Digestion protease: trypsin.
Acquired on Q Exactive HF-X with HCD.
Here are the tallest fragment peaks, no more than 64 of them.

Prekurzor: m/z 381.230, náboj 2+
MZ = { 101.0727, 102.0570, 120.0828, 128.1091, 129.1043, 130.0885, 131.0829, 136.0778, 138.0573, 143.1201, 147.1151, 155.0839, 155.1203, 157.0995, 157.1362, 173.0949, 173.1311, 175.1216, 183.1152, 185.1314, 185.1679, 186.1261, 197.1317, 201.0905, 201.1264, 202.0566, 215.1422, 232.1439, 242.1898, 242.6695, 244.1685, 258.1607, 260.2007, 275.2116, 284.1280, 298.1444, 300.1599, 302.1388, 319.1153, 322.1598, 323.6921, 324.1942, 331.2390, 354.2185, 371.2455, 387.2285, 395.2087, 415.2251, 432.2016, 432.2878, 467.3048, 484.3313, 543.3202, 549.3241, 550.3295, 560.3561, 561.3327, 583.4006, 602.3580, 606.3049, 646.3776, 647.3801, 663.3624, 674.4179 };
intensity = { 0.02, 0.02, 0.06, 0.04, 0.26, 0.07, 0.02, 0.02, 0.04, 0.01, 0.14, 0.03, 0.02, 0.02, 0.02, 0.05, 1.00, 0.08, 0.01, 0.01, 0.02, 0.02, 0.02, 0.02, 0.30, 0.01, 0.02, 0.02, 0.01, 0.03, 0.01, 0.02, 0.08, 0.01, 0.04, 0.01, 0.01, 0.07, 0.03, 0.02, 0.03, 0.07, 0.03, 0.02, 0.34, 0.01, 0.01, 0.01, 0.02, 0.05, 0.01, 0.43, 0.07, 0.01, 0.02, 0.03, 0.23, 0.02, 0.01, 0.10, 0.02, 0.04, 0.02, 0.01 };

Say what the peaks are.
173.1311 a(2)
201.1264 b(2)
129.1043 y(1)-18
561.3327 y(5)
147.1151 y(1)
260.2007 y(2)
130.0885 y(1)-17
543.3202 y(5)-18
302.1388 int(ETA)
173.0949 int(TA)
432.2878 y(4)
284.1280 int(ETA-18)
331.2390 y(3)
155.0839 int(TA-18)
102.0570 imm(E)
157.1362 int(AL-28)
242.1898 y(2)-18
183.1152 b(2)-18
415.2251 int(IETA)
674.4179 y(6)
185.1314 int(AL)

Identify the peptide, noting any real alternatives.
SIETALK (prob. 0.99)

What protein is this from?
5-dehydro-2-deoxygluconokinase (iolC, A0A1D2KH85, Brochothrix thermosphacta), residues 286 to 292.